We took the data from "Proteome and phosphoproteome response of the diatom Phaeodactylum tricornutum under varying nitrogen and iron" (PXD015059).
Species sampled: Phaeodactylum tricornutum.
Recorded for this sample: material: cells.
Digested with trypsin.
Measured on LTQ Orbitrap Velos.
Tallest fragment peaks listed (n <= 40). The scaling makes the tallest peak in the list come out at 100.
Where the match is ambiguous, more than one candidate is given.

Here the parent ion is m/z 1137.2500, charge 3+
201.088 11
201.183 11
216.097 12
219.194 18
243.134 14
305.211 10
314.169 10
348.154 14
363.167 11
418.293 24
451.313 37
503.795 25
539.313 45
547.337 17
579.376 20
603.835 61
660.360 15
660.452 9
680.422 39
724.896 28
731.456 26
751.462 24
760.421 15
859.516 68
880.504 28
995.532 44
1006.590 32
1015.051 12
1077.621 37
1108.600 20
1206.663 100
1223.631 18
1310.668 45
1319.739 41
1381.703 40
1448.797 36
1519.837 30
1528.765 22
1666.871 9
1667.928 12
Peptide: [+304.2054]-LELAQFAELEAFSQFASDLDEATQK[+304.2054]
Probability: 99%
Close rivals: none
Modified residues: an iTRAQ 8-plex tag on the N-terminus and an iTRAQ 8-plex tag on K25
Formula: C139[13C]14H237N35[15N]2O50
Matched intensity: 77%
Bonds covered: 22 of 24
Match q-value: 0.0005
Species: Phaeodactylum tricornutum
Precursor neutral mass: 3408.728 Da
Order taken from the database: L3-A4, S13-Q14
Peaks accounted for: 1206.663 b8 | 859.516 b5 | 1310.668 y9 | 995.532 y6 | 1319.739 b9 | 1381.703 y10 | 680.422 y3 | 451.313 y1 | 1077.621 b7 | 1448.797 b10 | 1006.590 b6 | 1519.837 b11 | 880.504 y5 | 731.456 b4 | 418.293 b1 | 751.462 y4 | 1528.765 y11 | 579.376 y2 | 1108.600 y7 | 1223.631 y8 | 547.337 b2 | 348.154 internal FAE | 243.134 internal EL | 216.097 internal SQ | 201.088 internal AE | 363.167 internal FSQ | 314.169 internal ELA | 305.211 cleaved tag | 1666.871 b12